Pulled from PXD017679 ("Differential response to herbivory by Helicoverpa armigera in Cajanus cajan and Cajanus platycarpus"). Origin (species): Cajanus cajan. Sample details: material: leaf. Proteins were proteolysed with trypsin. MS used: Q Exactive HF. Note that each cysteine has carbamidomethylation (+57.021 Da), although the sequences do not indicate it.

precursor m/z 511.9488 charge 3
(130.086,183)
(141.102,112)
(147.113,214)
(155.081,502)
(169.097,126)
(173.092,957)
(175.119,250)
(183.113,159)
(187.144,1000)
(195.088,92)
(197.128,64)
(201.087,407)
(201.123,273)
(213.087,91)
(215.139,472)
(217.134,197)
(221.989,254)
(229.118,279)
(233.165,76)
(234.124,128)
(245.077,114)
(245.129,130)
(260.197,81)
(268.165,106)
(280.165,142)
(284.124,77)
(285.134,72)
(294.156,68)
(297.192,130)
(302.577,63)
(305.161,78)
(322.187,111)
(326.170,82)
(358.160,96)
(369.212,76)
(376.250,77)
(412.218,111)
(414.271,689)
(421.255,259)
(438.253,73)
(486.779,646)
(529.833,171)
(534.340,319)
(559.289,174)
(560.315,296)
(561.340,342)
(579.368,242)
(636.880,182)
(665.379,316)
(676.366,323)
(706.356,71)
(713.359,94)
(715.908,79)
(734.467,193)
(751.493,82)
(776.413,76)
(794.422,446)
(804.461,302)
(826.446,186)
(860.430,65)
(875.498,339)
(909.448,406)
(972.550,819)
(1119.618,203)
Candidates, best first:
- AETIFPAKDFPGIK (confidence 99%)
Monoisotopic mass: 1532.8239 Da | Intensity explained: 61% | Protein's organism: Cajanus cajan | Measured neutral mass: 1532.825 Da | Residues the ladder does not order: A1-E2, T3-I4, P11-G12
Interpreted peaks:
  130.086 y1-17
  141.102 int PA-28
  147.113 y1
  155.081 int PG
  169.097 int PA
  173.092 a2
  187.144 int TI-28
  197.128 int TI-18
  201.087 b2
  215.139 int TI
  217.134 int FP-28
  245.129 int FP
  260.197 y2
  268.165 int PGI
  284.124 b3-18
  297.192 int PAK
  412.218 int PAKD
  414.271 y4
  438.253 y8^2
  486.779 y9^2
  559.289 int PAKDF
  560.315 y10^2
  561.340 y5
  676.366 y6
  804.461 y7
  875.498 y8
  972.550 y9
  1119.618 y10
Looks chimeric with: LDEMIVFR, charge 2, m/z 511.77; its peaks: y1 175.119, b2 229.118, y2 322.187, b3 358.160, y3 421.255, y4 534.340, y5 665.379, y6 794.422, y7 909.448